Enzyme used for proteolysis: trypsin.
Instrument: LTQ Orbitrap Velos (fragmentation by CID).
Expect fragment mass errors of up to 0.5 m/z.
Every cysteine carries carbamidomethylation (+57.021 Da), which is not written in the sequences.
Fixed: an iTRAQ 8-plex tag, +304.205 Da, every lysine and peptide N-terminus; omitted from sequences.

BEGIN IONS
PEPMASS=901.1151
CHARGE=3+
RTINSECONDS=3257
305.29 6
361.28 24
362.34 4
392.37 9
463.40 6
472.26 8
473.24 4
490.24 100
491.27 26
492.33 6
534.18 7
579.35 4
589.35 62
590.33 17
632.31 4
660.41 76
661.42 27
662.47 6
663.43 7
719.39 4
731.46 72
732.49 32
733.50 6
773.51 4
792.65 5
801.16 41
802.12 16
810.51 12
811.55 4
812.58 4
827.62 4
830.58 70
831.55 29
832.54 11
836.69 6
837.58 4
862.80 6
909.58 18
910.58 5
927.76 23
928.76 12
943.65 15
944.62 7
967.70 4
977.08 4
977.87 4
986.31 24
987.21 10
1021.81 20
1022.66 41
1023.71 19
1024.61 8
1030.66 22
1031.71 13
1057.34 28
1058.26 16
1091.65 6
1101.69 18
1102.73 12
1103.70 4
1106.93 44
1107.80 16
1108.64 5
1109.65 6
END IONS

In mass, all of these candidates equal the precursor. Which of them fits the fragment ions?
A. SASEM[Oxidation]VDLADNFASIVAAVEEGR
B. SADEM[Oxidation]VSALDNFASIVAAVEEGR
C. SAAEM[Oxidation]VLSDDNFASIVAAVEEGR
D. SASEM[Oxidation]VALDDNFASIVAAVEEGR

Answer: C
b and y ion matches: 13 for A, 13 for B, 18 for C and 13 for D.

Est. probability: 99%
Fragment assignments:
361.28 → y3
362.34 → y3 isotope
392.37 → b1
463.40 → b2
472.26 → y4-H2O or y9++
490.24 → y4
491.27 → y4 isotope
589.35 → y5
590.33 → y5 isotope
660.41 → y6
661.42 → y6 isotope
663.43 → b4
731.46 → y7
732.49 → y7 isotope
801.16 → b12++
810.51 → b5
811.55 → b5 isotope
812.58 → y8-H2O
827.62 → b13-H2O++
830.58 → y8
831.55 → y8 isotope
836.69 → b13++
909.58 → b6
910.58 → b6 isotope
927.76 → b15-H2O++
943.65 → y9
944.62 → y9 isotope
977.08 → b16-H2O++
986.31 → b16++
1021.81 → b17++
1022.66 → b7
1023.71 → b7 isotope
1030.66 → y10
1031.71 → y10 isotope
1057.34 → b18++
1091.65 → b8-H2O
1101.69 → y11
1102.73 → y11 isotope
1106.93 → b19++
1109.65 → b8